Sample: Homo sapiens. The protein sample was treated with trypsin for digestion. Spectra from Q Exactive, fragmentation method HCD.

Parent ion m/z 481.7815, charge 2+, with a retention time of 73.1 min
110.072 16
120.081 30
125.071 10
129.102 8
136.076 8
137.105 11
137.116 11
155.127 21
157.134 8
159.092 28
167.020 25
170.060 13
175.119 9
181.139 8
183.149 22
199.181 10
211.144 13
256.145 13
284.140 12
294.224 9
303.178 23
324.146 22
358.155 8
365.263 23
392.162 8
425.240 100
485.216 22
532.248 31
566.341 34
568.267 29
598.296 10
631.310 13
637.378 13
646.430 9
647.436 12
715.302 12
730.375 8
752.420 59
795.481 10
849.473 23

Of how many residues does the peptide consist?
Peptide length = 8 residues.

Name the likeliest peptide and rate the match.
LPWSNPLK[+8.0142]
Estimated confidence: confident, 99%

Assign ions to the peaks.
{"137.12": "y1-18", "155.13": "y1", "159.09": "imm(W)", "183.15": "a2", "211.14": "b2", "256.15": "internal PW-28", "284.14": "internal PW", "365.26": "y3", "425.24": "y7^2", "485.22": "internal PWSN", "566.34": "y5", "598.30": "b5", "752.42": "y6", "849.47": "y7"}

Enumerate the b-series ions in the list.
b2 and b5.

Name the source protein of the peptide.
tRNA (guanine(6)-N(2))-methyltransferase THUMP3 (THUMPD3, Q9BV44), residues 124 to 131.

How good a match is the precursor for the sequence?
Calculated m/z 481.7811 implies an error of +0.8 ppm.